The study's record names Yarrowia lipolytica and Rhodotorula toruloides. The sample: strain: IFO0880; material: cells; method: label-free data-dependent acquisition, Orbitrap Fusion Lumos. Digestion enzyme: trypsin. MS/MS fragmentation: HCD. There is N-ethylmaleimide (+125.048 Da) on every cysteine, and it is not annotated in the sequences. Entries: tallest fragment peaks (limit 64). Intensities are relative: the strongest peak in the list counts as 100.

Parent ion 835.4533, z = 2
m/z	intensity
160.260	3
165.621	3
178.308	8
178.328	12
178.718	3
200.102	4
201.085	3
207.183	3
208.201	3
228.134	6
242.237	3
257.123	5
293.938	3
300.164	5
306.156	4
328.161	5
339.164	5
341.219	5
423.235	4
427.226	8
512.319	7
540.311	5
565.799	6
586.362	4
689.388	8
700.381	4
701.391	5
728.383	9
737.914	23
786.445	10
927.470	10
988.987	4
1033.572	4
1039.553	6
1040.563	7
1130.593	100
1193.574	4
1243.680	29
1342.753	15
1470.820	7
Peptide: AQGAVLPANFDLGGALR
Reliability: 90%
Modified residues: none
Chemical formula: C74H120N22O22
Monoisotopic mass: 1668.8948 Da
Error: -1.6 ppm
Matched intensity: 59%
Cleavages seen: 7 of 16
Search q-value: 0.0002
Neutral mass: 1668.892 Da
Stretches of unproven order: A1-Q2, P7-F10, L12-R17
Peak annotations:
586.362 → y6+
701.391 → y7+
1130.593 → y11+
565.799 → y11++
1243.680 → y12+
1342.753 → y13+
1470.820 → y15+
200.102 → b2+
257.123 → b3+
328.161 → b4+
427.226 → b5+
540.311 → b6+
300.164 → a4+
512.319 → a6+
228.134 → int. GAV
341.219 → int. GAVL